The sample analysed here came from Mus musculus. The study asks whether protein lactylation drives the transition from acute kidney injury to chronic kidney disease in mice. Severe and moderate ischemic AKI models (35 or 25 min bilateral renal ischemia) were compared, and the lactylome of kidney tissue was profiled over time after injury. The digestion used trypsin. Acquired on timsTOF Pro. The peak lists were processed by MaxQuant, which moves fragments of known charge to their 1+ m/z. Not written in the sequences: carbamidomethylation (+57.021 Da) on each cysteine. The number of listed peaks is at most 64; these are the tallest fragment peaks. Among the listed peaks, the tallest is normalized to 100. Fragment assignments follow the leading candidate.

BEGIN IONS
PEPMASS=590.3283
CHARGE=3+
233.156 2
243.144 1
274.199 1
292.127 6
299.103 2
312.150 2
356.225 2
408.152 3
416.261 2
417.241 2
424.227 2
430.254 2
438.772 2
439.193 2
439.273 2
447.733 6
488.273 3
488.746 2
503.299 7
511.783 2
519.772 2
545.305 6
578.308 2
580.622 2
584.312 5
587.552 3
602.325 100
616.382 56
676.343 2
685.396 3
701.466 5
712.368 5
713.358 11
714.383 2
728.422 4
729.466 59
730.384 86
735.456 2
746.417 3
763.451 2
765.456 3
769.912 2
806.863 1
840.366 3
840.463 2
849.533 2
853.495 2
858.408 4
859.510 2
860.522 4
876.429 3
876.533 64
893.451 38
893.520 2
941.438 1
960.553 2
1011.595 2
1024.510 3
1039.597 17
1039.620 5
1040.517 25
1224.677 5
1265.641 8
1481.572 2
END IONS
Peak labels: 416.26: y(3) +QLR, 545.31: y(4) +E, 602.33: y(5) +G, 730.38: y(6) +Q, 893.45: y(7) +Y, 1040.52: y(8) +F, 243.14: b(2) +KN, 356.23: b(3) +I, 503.30: b(4) +F, 616.38: b(5) +I, 729.47: b(6) +I, 876.53: b(7) +F, 438.77: b(7)²⁺, 1039.60: b(8) +Y, 1224.68: b(10) +QG, 584.31: y(5)-H2O, 712.37: y(6)-H2O, 713.36: y(6)-NH3, 876.43: y(7)-NH3, 859.51: b(7)-NH3, 430.25: b(7)-NH3²⁺, 511.78: b(8)-NH3²⁺, 292.13: int(YQ), 424.23: int(IFY), 439.27: b(7)²⁺ isotope
What it could be:
- KNIFIIFYQGEQLR (99%)
Molecular formula: C84H129N21O21; Calculated mass: 1767.9672 Da; Mass error: -2.3 ppm; Cleavages seen: 10 of 13; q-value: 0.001; Protein match: V-type proton ATPase 116 kDa subunit a 4 (Atp6v0a4, Q920R6); Protein's organism: Mus musculus; Residues whose order the peaks leave open: K1-N2, Q12-R14